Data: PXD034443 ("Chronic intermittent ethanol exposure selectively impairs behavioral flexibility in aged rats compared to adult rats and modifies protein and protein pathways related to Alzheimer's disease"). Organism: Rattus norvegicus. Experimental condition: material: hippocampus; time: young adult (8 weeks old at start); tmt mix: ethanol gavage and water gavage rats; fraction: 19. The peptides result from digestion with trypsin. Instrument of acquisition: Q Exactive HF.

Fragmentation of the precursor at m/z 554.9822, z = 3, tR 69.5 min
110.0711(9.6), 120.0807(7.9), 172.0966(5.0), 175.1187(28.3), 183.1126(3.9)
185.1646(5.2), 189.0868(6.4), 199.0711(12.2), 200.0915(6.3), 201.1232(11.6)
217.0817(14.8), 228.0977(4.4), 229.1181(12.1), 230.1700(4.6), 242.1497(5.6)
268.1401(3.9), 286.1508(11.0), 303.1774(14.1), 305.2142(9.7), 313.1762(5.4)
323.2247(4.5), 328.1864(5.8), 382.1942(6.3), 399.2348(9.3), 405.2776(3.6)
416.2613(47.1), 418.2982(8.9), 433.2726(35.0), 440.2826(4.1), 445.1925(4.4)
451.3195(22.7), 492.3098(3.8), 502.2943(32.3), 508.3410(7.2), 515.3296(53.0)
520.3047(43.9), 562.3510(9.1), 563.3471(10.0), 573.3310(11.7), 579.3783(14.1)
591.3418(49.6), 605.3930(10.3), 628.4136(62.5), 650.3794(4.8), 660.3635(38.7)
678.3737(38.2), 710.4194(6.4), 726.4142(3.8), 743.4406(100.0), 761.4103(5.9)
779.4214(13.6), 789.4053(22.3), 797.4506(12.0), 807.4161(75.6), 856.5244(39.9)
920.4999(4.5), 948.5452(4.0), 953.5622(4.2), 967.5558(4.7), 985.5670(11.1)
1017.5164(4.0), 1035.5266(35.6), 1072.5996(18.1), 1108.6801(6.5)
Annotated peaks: y1+ +R 175.1187, y2+ +Q 303.1774, y3+ +L 416.2613, y4+ +V 515.3296, y5+ +L 628.4136, y6+ +D 743.4406, y7+ +L 856.5244, y8+ +E 985.5670, y9+ +S 1072.5996, b1+ +[TMTpro]-Q 433.2726, b2+ +S 520.3047, b3+ +A 591.3418, b4+ +S 678.3737, b5+ +E 807.4161, b6+ +L 920.4999, b7+ +D 1035.5266, y2-NH3+ 286.1508, y3-NH3+ 399.2348, y6-NH3+ 726.4142, y8-H2O+ 967.5558, b2-H2O+ 502.2943, b3-H2O+ 573.3310, b4-H2O+ 660.3635, b5-H2O+ 789.4053, b7-H2O+ 1017.5164, a1+ 405.2776, a2+ 492.3098, a3+ 563.3471, a4+ 650.3794, a5+ 779.4214, int(SE-CO) 189.0868, int(SE-H2O) 199.0711, int(LD-CO) 201.1232, int(SE) 217.0817, int(LD) 229.1181, int(LQ) 242.1497, int(DLV) 328.1864, int(SELD) 445.1925, whole tag 305.2142
Proposed peptides:
- [TMTpro]-QSASELDLVLQR, 0.99
Formula: C65[13C]7H124N18[15N]2O24
Precursor mass error: -1.5 ppm
Matched intensity: 83%
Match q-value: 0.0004
Order taken from the database: none